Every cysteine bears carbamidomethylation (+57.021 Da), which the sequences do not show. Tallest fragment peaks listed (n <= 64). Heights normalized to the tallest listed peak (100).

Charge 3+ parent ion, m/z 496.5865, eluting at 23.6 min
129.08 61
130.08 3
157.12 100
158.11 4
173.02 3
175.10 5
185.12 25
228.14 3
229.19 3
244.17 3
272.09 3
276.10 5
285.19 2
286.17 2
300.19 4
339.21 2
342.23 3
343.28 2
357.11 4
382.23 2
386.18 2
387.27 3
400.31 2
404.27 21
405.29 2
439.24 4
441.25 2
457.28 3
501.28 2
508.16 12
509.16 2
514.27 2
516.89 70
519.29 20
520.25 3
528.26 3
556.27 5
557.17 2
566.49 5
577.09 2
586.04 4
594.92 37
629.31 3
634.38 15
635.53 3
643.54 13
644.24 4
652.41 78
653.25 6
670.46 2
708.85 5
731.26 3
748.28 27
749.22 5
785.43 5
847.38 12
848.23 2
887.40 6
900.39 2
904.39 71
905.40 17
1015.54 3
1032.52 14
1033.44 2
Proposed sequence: ALDGVKGVNDDQTR
Assignment confidence: 99%
Modifications: none
Formula: C60H102N20O24
Calculated monoisotopic mass: 1486.7376 Da
Intensity explained: 79%
Bonds covered: 13 of 13
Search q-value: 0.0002
Residues the ladder does not order: none
Explained peaks: 157.12 a2 or y1-H2O, 175.10 y1, 185.12 b2, 272.09 a3, 276.10 y2, 300.19 b3, 357.11 b4, 387.27 y3-NH3, 404.27 y3, 405.29 y3 iso1, 508.16 y9-NH3++ or y9-H2O++, 516.89 y9++, 519.29 y4, 520.25 y4 iso1, 594.92 y11++, 634.38 y5, 635.53 y5 iso1, 643.54 y12-H2O++, 652.41 y12++, 708.85 y13++, 731.26 y6-NH3, 748.28 y6, 749.22 y6 iso1, 847.38 y7, 848.23 y7 iso1, 887.40 y8-NH3, 904.39 y8, 905.40 y8 iso1, 1032.52 y9, 1033.44 y9 iso1

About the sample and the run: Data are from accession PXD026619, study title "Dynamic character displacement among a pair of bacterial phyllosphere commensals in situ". Organisms in this study: Rhizobium sp. Leaf68 and Sphingomonas sp. Leaf257. The digesting enzyme was trypsin. Mass spectrometer: Orbitrap Fusion. Fragmentation method: HCD. Low-resolution MS/MS; allow 0.5 m/z on fragment masses.